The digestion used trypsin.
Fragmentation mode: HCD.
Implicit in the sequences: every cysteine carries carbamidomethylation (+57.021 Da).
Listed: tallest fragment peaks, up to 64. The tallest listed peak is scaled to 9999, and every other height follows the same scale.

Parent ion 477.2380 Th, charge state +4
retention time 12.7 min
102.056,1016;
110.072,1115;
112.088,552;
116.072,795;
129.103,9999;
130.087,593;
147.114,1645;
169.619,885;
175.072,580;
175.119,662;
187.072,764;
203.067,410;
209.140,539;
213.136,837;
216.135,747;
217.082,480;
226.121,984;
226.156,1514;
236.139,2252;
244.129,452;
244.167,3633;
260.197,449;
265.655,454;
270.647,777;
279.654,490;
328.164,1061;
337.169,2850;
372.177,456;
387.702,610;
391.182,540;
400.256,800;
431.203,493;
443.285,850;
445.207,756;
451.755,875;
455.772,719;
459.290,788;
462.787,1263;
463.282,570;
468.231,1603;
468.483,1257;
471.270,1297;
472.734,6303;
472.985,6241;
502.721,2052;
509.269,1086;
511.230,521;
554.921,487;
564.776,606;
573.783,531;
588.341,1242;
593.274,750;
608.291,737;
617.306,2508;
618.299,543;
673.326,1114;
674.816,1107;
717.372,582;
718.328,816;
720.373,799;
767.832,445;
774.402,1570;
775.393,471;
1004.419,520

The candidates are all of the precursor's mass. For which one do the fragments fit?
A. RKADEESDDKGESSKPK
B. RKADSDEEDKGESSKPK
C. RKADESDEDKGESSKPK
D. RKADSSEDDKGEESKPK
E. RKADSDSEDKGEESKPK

Chosen: E (RKADSDSEDKGEESKPK). Matches (b and y ions) = 8 for A, 13 for B, 8 for C, 19 for D and 23 for E.

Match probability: 99%
Annotated peaks:
* 102.056 = immonium E
* 112.088 = immonium R-NH3
* 129.103 = y1-H2O
* 130.087 = y1-NH3
* 147.114 = y1
* 169.619 = b3-H2O²⁺
* 175.072 = DS-CO internal
* 187.072 = AD internal
* 203.067 = DS internal
* 216.135 = SK internal
* 217.082 = SE internal
* 226.156 = y2-H2O
* 236.139 = b4²⁺
* 244.129 = DK internal
* 244.167 = y2
* 270.647 = b5-H2O²⁺
* 279.654 = b5²⁺
* 328.164 = b6-H2O²⁺
* 337.169 = b6²⁺
* 387.702 = y7²⁺
* 445.207 = b8²⁺
* 451.755 = y8²⁺
* 459.290 = y4
* 471.270 = b4
* 472.734 = p-H2O⁴⁺
* 472.985 = p-NH3⁴⁺
* 502.721 = b9²⁺
* 509.269 = y9²⁺
* 554.921 = b15³⁺
* 564.776 = y10-H2O²⁺
* 573.783 = y10²⁺
* 588.341 = y5
* 608.291 = y11-H2O²⁺
* 617.306 = y11²⁺
* 673.326 = b6
* 674.816 = y12²⁺
* 717.372 = y6
* 718.328 = y13²⁺
* 767.832 = b14²⁺
* 774.402 = y7
* 1004.419 = b9